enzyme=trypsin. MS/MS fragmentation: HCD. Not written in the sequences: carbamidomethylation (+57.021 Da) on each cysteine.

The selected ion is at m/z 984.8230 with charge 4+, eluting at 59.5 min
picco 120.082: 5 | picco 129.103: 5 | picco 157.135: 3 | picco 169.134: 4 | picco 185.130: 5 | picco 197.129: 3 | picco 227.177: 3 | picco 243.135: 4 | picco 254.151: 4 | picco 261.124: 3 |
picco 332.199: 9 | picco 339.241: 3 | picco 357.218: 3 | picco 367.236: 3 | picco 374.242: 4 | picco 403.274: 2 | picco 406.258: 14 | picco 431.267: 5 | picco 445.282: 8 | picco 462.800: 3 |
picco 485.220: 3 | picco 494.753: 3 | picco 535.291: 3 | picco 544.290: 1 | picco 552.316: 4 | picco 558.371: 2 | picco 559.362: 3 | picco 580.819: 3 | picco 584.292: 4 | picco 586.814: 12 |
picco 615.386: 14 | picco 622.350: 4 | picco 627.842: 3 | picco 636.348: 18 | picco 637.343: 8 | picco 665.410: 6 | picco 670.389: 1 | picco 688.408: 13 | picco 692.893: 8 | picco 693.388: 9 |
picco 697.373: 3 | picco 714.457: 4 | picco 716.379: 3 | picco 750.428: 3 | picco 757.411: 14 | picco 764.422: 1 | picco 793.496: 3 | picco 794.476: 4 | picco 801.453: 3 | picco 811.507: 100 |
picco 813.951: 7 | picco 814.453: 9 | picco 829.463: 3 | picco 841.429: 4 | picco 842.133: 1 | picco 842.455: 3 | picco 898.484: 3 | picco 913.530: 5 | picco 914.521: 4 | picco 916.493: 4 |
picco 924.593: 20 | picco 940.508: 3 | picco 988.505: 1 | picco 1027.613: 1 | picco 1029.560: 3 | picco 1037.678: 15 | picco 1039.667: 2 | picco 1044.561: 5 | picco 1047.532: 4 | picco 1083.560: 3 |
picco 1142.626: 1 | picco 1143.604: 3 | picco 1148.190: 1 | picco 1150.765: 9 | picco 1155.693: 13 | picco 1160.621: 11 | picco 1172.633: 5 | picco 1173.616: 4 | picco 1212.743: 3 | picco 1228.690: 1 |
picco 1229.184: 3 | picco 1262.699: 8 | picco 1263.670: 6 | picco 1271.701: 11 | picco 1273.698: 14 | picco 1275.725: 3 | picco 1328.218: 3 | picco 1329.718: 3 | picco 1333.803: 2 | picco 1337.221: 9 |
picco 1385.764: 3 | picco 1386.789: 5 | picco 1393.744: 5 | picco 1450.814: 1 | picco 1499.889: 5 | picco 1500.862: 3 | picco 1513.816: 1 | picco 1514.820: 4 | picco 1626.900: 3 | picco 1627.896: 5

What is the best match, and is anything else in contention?
LAFVKEPQMQVLELPYVNNKLSMIILLPVGIANLK - secure

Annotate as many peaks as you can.
Imm-F	120.082
y1-H2O	129.103
a2	157.135
internal PV-CO	169.134
b2	185.130
internal PV	197.129
internal II	227.177
internal LE	243.135
internal PVG	254.151
internal PY	261.124
b3	332.199
y3-NH3	357.218
internal LPVG	367.236
y3	374.242
a4	403.274
y8++	406.258
b4	431.267
y4	445.282
y9++	462.800
internal PQMQ	485.220
internal PVGIAN	552.316
y5	558.371
b5	559.362
internal PQMQV	584.292
b10++	586.814
y6	615.386
b11-NH3++	627.842
b11++	636.348
b6-H2O	670.389
b6	688.408
b12++	692.893
b12++ M+1	693.388
internal PQMQVL	697.373
y7	714.457
internal PYVNNK	716.379
b13++	757.411
y8-NH3	794.476
y8	811.507
b14++	813.951
b14++ M+1	814.453
b8	913.530
y9	924.593
y10	1037.678
b9	1044.561
y11	1150.765
y21++	1155.693
b10	1172.633
b22-H2O++	1262.699
b11	1271.701
b23-H2O++	1328.218
b23++	1337.221
b13	1513.816
b14	1626.900
b14 M+1	1627.896

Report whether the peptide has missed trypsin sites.
2 (after K5 and K20).

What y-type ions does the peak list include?
y3, y4, y5, y6, y7, y8, y9, y10, y11 and y21.

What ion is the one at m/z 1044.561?
m/z 1044.561 is due to b9, that is, the first 9 residues (LAFVKEPQM), charge 1+.

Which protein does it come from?
Serpin B11 (SERPINB11, Q96P15), residues 223 to 257.